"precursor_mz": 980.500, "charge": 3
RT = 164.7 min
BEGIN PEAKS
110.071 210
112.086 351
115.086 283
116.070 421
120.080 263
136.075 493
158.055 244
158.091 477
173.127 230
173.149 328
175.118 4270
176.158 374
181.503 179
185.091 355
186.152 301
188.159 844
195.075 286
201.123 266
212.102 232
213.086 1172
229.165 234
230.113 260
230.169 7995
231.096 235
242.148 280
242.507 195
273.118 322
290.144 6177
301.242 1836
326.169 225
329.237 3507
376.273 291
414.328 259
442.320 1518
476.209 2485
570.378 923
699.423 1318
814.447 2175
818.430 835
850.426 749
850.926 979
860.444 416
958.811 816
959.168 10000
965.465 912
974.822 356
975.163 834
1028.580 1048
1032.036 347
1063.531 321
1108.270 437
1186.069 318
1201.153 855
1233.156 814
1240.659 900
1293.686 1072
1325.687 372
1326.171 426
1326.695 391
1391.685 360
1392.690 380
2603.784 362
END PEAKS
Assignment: (+229.16)-VLQEDTLPDLQM(+15.99)K(+229.16)YTVDADDR - high
Modifications: a TMT 6/10/11-plex tag on the N-terminus, oxidation on M12 and a TMT 6/10/11-plex tag on K13; Molecular formula: C121[13C]8H209N29[15N]2O44S; Bond coverage: 10 of 20; Protein: Basigin (Bsg, P26453); Location: 177-197; Protein's organism: Rattus norvegicus
Assignments: immonium R-NH3 = 112.086; immonium Y = 136.075; y1-NH3 = 158.091; TV-CO internal = 173.127; y1 = 175.118; PD-CO internal = 185.091; TV internal = 201.123; PD internal = 213.086; cleaved tag = 230.169; LQ internal = 242.148; y2-NH3 = 273.118; y2 = 290.144; a1 = 301.242; LPD internal = 326.169; b1 = 329.237; a2 = 414.328; b2 = 442.320; y4 = 476.209; b3 = 570.378; b4 = 699.423; b5 = 814.447; y12-CH4SO²⁺ = 818.430; y12²⁺ = 850.426; y12²⁺ iso1 = 850.926; p-CH4SO³⁺ = 959.168; p-NH3³⁺ = 974.822; p-NH3³⁺ iso1 = 975.163; b7 = 1028.580; y16²⁺ = 1063.531; b9 = 1240.659; b19²⁺ = 1325.687

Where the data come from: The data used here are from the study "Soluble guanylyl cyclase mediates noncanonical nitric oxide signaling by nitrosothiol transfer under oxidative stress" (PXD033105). Species listed for the study: Mus musculus and Rattus norvegicus. Protease: trypsin. Analysis was carried out on Q Exactive HF.